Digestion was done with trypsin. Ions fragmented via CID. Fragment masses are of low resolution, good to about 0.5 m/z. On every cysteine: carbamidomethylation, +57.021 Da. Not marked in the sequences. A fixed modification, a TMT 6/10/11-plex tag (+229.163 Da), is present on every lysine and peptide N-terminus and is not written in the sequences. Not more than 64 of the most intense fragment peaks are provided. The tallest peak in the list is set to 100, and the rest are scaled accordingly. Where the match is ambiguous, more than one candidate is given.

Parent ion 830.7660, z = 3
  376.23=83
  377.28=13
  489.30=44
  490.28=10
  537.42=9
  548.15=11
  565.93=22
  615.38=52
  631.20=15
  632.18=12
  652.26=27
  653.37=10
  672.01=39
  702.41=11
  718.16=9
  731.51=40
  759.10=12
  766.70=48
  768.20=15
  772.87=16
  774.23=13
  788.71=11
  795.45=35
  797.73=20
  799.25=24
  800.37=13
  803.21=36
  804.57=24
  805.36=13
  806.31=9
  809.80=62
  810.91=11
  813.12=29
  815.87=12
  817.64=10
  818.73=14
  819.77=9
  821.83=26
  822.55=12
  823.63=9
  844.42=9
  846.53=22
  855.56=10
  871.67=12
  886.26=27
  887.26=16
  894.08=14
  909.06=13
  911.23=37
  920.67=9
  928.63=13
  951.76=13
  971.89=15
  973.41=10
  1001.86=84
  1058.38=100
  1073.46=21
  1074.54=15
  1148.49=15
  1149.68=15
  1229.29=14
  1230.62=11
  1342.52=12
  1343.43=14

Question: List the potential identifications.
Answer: {"GEDLDSQVGVIDFSM(+15.99)YLK": "99%"}

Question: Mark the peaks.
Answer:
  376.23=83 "y1"
  377.28=13 "y1 iso1"
  489.30=44 "y2"
  490.28=10 "y2 iso1"
  537.42=9 "unassigned"
  548.15=11 "unassigned"
  565.93=22 "b9++"
  615.38=52 "b10++"
  631.20=15 "unassigned"
  632.18=12 "unassigned"
  652.26=27 "y3"
  653.37=10 "y3 iso1"
  672.01=39 "b11++"
  702.41=11 "unassigned"
  718.16=9 "unassigned"
  731.51=40 "unassigned"
  759.10=12 "y11++ or b5"
  766.70=48 "unassigned"
  768.20=15 "unassigned"
  772.87=16 "unassigned"
  774.23=13 "unassigned"
  788.71=11 "unassigned"
  795.45=35 "unassigned"
  797.73=20 "unassigned"
  799.25=24 "y4"
  800.37=13 "y4 iso1"
  803.21=36 "b13++"
  804.57=24 "unassigned"
  805.36=13 "unassigned"
  806.31=9 "unassigned"
  809.80=62 "unassigned"
  810.91=11 "unassigned"
  813.12=29 "unassigned"
  815.87=12 "unassigned"
  817.64=10 "unassigned"
  818.73=14 "unassigned"
  819.77=9 "unassigned"
  821.83=26 "unassigned"
  822.55=12 "unassigned"
  823.63=9 "unassigned"
  844.42=9 "unassigned"
  846.53=22 "b14++ or b6"
  855.56=10 "unassigned"
  871.67=12 "unassigned"
  886.26=27 "y5"
  887.26=16 "y5 iso1"
  894.08=14 "unassigned"
  909.06=13 "unassigned"
  911.23=37 "b15-H2O++"
  920.67=9 "unassigned"
  928.63=13 "unassigned"
  951.76=13 "unassigned"
  971.89=15 "unassigned"
  973.41=10 "unassigned"
  1001.86=84 "b16++"
  1058.38=100 "b17++"
  1073.46=21 "b8"
  1074.54=15 "b8 iso1"
  1148.49=15 "y7"
  1149.68=15 "unassigned"
  1229.29=14 "unassigned"
  1230.62=11 "unassigned"
  1342.52=12 "b11"
  1343.43=14 "unassigned"

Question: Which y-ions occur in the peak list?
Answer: y1, y2, y3, y4, y5 and y7.